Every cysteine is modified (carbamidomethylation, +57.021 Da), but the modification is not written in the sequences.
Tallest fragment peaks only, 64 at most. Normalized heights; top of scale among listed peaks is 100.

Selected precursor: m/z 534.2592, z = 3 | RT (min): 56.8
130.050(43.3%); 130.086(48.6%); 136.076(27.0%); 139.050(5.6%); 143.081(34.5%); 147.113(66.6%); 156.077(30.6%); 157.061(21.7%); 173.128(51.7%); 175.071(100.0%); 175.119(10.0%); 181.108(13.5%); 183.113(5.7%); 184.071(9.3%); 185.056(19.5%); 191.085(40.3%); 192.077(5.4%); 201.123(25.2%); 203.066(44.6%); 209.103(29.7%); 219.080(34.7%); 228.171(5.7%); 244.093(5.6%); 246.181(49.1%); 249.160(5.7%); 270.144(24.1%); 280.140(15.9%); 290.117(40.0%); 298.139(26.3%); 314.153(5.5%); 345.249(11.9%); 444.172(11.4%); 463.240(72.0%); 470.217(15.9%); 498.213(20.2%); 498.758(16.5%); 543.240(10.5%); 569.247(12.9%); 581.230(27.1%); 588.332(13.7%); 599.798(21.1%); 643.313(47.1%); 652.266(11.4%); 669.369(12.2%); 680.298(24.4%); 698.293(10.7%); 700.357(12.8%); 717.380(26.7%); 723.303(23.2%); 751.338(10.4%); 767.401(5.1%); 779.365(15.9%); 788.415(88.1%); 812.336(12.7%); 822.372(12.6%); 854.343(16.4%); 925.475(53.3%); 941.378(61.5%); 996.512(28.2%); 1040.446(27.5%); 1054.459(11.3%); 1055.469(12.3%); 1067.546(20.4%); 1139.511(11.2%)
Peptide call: DSLSMAAHAENEVVK
Probability correct: 0.99
PTMs: none | Monoisotopic mass: 1599.7563 Da | Bonds covered: 12 of 14 | Protein: phosphoribosylformylglycinamidine synthase (KK1_045178, A0A151QUH5)
Marked peaks:
130.050(43.3%) <?>; 130.086(48.6%) <y1-NH3>; 136.076(27.0%) <?>; 139.050(5.6%) <?>; 143.081(34.5%) <AA internal>; 147.113(66.6%) <y1>; 156.077(30.6%) <?>; 157.061(21.7%) <?>; 173.128(51.7%) <y3^2>; 175.071(100.0%) <a2>; 175.119(10.0%) <?>; 181.108(13.5%) <AH-CO internal>; 183.113(5.7%) <SL-H2O internal>; 184.071(9.3%) <?>; 185.056(19.5%) <b2-H2O>; 191.085(40.3%) <SM-CO internal>; 192.077(5.4%) <?>; 201.123(25.2%) <SL internal>; 203.066(44.6%) <b2>; 209.103(29.7%) <AH internal>; 219.080(34.7%) <SM internal>; 228.171(5.7%) <y2-H2O>; 244.093(5.6%) <EN internal>; 246.181(49.1%) <y2>; 249.160(5.7%) <?>; 270.144(24.1%) <?>; 280.140(15.9%) <AAH internal>; 290.117(40.0%) <SMA internal>; 298.139(26.3%) <b3-H2O>; 314.153(5.5%) <?>; 345.249(11.9%) <y3>; 444.172(11.4%) <AENE internal>; 463.240(72.0%) <y8^2>; 470.217(15.9%) <?>; 498.213(20.2%) <b10-H2O^2>; 498.758(16.5%) <y9^2>; 543.240(10.5%) <?>; 569.247(12.9%) <?>; 581.230(27.1%) <?>; 588.332(13.7%) <y5>; 599.798(21.1%) <y11^2>; 643.313(47.1%) <y12^2>; 652.266(11.4%) <?>; 669.369(12.2%) <?>; 680.298(24.4%) <?>; 698.293(10.7%) <?>; 700.357(12.8%) <y6-NH3>; 717.380(26.7%) <y6>; 723.303(23.2%) <?>; 751.338(10.4%) <?>; 767.401(5.1%) <?>; 779.365(15.9%) <?>; 788.415(88.1%) <y7>; 812.336(12.7%) <?>; 822.372(12.6%) <?>; 854.343(16.4%) <?>; 925.475(53.3%) <y8>; 941.378(61.5%) <?>; 996.512(28.2%) <y9>; 1040.446(27.5%) <?>; 1054.459(11.3%) <?>; 1055.469(12.3%) <?>; 1067.546(20.4%) <y10>; 1139.511(11.2%) <?>

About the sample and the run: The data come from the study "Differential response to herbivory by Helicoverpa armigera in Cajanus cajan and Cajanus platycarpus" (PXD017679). Sample from Cajanus cajan. Recorded for this sample: material: leaf. The digestion used trypsin. Run on Q Exactive HF.